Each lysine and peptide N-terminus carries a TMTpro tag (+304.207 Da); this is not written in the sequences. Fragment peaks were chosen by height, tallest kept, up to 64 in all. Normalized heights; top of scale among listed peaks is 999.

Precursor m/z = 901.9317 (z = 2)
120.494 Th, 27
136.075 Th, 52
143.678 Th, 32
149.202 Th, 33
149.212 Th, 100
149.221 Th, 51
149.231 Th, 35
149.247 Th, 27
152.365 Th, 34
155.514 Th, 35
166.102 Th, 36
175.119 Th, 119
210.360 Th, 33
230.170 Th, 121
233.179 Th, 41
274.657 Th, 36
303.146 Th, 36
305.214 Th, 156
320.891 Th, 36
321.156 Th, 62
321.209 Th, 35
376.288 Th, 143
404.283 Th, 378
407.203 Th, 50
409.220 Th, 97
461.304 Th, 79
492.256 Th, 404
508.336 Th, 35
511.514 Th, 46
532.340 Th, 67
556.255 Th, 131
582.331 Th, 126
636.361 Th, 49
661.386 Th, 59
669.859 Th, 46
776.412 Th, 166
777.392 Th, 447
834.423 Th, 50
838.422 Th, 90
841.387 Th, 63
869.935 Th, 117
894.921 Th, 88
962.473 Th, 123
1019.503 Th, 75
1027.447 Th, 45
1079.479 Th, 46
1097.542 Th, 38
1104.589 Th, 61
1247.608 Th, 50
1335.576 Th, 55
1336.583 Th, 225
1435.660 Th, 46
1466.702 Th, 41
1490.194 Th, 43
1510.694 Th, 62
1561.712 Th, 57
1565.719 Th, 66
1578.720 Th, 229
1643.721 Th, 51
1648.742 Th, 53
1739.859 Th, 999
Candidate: VGAEDADGIDM(ox)AYR
Assignment confidence: 0.99
Modifications: oxidation on M11
Error: +0.6 ppm
Bonds covered: 10 of 13
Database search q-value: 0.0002
Organism: Mus musculus
Observed mass: 1801.849 Da
Residues whose order the peaks leave open: A6-D7, I9-D10, A12-Y13
Ions assigned:
120.494 Th, 27 [n/a]
136.075 Th, 52 [imm(Y)]
143.678 Th, 32 [n/a]
149.202 Th, 33 [n/a]
149.212 Th, 100 [n/a]
149.221 Th, 51 [n/a]
149.231 Th, 35 [n/a]
149.247 Th, 27 [n/a]
152.365 Th, 34 [n/a]
155.514 Th, 35 [n/a]
166.102 Th, 36 [n/a]
175.119 Th, 119 [y1]
210.360 Th, 33 [n/a]
230.170 Th, 121 [n/a]
233.179 Th, 41 [n/a]
274.657 Th, 36 [n/a]
303.146 Th, 36 [n/a]
305.214 Th, 156 [intact tag]
320.891 Th, 36 [n/a]
321.156 Th, 62 [y2-NH3]
321.209 Th, 35 [n/a]
376.288 Th, 143 [a1]
404.283 Th, 378 [b1]
407.203 Th, 50 [n/a]
409.220 Th, 97 [y3]
461.304 Th, 79 [b2]
492.256 Th, 404 [y4-CH4SO]
508.336 Th, 35 [n/a]
511.514 Th, 46 [n/a]
532.340 Th, 67 [b3]
556.255 Th, 131 [y4]
582.331 Th, 126 [n/a]
636.361 Th, 49 [n/a]
661.386 Th, 59 [b4]
669.859 Th, 46 [n/a]
776.412 Th, 166 [b5]
777.392 Th, 447 [y7-CH4SO]
834.423 Th, 50 [n/a]
838.422 Th, 90 [n/a]
841.387 Th, 63 [y7]
869.935 Th, 117 [p-CH4SO++]
894.921 Th, 88 [n/a]
962.473 Th, 123 [b7]
1019.503 Th, 75 [b8]
1027.447 Th, 45 [y9]
1079.479 Th, 46 [n/a]
1097.542 Th, 38 [n/a]
1104.589 Th, 61 [n/a]
1247.608 Th, 50 [b10]
1335.576 Th, 55 [y13-CH4SO]
1336.583 Th, 225 [n/a]
1435.660 Th, 46 [n/a]
1466.702 Th, 41 [n/a]
1490.194 Th, 43 [n/a]
1510.694 Th, 62 [n/a]
1561.712 Th, 57 [n/a]
1565.719 Th, 66 [n/a]
1578.720 Th, 229 [n/a]
1643.721 Th, 51 [n/a]
1648.742 Th, 53 [n/a]
1739.859 Th, 999 [n/a]

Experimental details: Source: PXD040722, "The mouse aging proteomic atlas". The sample under study is from Mus musculus. Experimental condition: strain: C57BL/6J; genotype: wild type; mixed in run: ages 6, 15, 24 and 30 months. The proteins underwent trypsin digestion. Tandem mass spectra were obtained on Orbitrap Fusion Lumos.